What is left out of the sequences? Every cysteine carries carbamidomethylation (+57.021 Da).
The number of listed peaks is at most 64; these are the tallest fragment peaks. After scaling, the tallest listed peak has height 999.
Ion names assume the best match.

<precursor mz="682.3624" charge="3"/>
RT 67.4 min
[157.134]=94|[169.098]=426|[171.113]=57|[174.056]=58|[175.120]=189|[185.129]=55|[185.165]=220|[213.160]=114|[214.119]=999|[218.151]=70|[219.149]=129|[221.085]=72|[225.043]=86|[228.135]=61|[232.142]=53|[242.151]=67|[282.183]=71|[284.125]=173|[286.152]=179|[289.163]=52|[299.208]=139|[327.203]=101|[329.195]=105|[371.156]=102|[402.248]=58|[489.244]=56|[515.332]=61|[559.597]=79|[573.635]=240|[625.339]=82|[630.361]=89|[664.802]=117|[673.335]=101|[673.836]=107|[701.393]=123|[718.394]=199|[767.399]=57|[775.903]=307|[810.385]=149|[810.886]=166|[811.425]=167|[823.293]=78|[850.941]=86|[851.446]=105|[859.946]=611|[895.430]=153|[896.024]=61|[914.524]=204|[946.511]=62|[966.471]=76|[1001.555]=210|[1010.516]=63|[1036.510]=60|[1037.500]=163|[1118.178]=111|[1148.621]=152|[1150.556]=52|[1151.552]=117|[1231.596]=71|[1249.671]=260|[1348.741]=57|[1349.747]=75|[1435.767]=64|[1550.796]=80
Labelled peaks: 175.120 y1, 914.524 y7, 1001.555 y8, 1148.621 y9, 1249.671 y10, 625.339 y10 2+, 1348.741 y11, 1435.767 y12, 718.394 y12 2+, 1550.796 y13, 775.903 y13 2+, 811.425 y14 2+, 859.946 y15 2+, 214.119 b3, 327.203 b4, 286.152 y2-H2O, 850.941 y15-H2O 2+, 299.208 a4, 157.134 internal AL-CO, 169.098 internal PA, 185.129 internal AL, 282.183 internal ALP, 284.125 internal PAD, 371.156 internal PADS, 851.446 y15-H2O 2+ isotope, 1349.747 y11 isotope
ID: AAALPADSVTFSPKWAKER
Estimated probability: 90%
Elemental formula: C93H145N25O27 | Theoretical neutral mass: 2044.0742 Da | Mass error: -4.3 ppm | Matched intensity: 59% | Bond coverage: 11 of 18 | From protein: Rhodanese domain-containing protein (CHLRE_05g247450v5, A0A2K3DS48) | Taxon: Chlamydomonas reinhardtii | Order not shown by the fragments: P13-E18

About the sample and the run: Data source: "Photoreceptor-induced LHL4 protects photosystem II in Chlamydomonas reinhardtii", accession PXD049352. Sample source (organism): Chlamydomonas reinhardtii. Protease: trypsin. The instrument was Orbitrap Exploris 480.